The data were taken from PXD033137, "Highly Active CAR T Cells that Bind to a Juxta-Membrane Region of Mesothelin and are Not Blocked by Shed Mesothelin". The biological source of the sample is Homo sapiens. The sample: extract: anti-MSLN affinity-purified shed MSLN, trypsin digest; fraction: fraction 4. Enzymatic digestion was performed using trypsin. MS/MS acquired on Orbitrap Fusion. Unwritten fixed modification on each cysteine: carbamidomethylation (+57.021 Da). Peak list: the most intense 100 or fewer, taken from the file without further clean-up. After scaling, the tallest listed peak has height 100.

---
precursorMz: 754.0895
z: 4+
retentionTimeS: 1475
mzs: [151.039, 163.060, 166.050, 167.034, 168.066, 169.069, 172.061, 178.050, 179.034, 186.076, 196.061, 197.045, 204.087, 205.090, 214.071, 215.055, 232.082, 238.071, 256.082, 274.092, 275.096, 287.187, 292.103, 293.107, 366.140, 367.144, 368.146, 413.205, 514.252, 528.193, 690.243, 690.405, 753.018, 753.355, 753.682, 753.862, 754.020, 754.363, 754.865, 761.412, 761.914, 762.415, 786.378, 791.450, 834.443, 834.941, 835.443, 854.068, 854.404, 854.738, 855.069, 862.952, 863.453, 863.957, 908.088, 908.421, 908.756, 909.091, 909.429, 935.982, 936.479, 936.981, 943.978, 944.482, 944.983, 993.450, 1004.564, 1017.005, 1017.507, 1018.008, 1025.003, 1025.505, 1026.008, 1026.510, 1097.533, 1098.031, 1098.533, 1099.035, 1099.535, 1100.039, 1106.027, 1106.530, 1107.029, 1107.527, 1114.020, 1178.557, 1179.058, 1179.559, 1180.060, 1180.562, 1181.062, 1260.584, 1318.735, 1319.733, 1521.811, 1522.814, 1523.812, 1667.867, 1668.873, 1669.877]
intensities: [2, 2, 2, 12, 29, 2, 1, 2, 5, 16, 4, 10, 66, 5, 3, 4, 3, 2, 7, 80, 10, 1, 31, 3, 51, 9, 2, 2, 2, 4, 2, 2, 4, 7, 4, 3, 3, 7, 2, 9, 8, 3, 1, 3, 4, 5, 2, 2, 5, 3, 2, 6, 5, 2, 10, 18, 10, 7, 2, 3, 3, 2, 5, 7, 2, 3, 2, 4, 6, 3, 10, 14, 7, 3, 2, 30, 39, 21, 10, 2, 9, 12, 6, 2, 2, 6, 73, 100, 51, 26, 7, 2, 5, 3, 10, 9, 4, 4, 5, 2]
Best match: KWN(HexNAc3Hex4Fuc1NeuAc1)VTSLETLK (probable, 90%)
Modifications: an N-glycan of composition HexNAc3Hex4Fuc1NeuAc1 on N3 | Precursor mass error: -1.0 ppm | Backbone bonds with an ion: 3 of 10 | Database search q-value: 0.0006 | Protein match: Mesothelin (MSLN, Q13421) | Organism: Homo sapiens | Neutral mass: 3012.329 Da | Order taken from the database: K1-W2, N3-V4, S6-K11
Interpreted peaks:
- oxonium HexNAc-2H2O, 168.07
- oxonium HexNAc-2H2O iso1, 169.07
- oxonium HexNAc-H2O, 186.08
- oxonium HexNAc, 204.09
- oxonium HexNAc iso1, 205.09
- oxonium NeuAc-H2O, 274.09
- oxonium NeuAc-H2O iso1, 275.10
- a2, 287.19
- oxonium NeuAc, 292.10
- oxonium NeuAc iso1, 293.11
- oxonium HexHexNAc, 366.14
- oxonium HexHexNAc iso1, 367.14
- oxonium HexHexNAc iso2, 368.15
- oxonium Hex2HexNAc, 528.19
- y6, 690.41
- Y1^2+, 761.41
- Y1^2+ iso1, 761.91
- Y1^2+ iso2, 762.42
- y7, 791.45
- Y1+Fuc^2+, 834.44
- Y1+Fuc^2+ iso1, 834.94
- Y1+Fuc^2+ iso2, 835.44
- Y2^2+, 862.95
- Y2^2+ iso1, 863.45
- Y2^2+ iso2, 863.96
- Y2+Fuc^2+, 935.98
- Y2+Fuc^2+ iso1, 936.48
- Y2+Fuc^2+ iso2, 936.98
- Y3^2+, 943.98
- Y3^2+ iso1, 944.48
- Y3^2+ iso2, 944.98
- y9, 1004.56
- Y4^2+, 1025.00
- Y4^2+ iso1, 1025.51
- Y4^2+ iso2, 1026.01
- Y4^2+ iso3, 1026.51
- Y5^2+, 1106.03
- Y5^2+ iso1, 1106.53
- Y5^2+ iso2, 1107.03
- Y5^2+ iso3, 1107.53
- Y0, 1318.74
- Y0 iso1, 1319.73
- Y1, 1521.81
- Y1 iso1, 1522.81
- Y1 iso2, 1523.81
- Y1+Fuc, 1667.87
- Y1+Fuc iso1, 1668.87
- Y1+Fuc iso2, 1669.88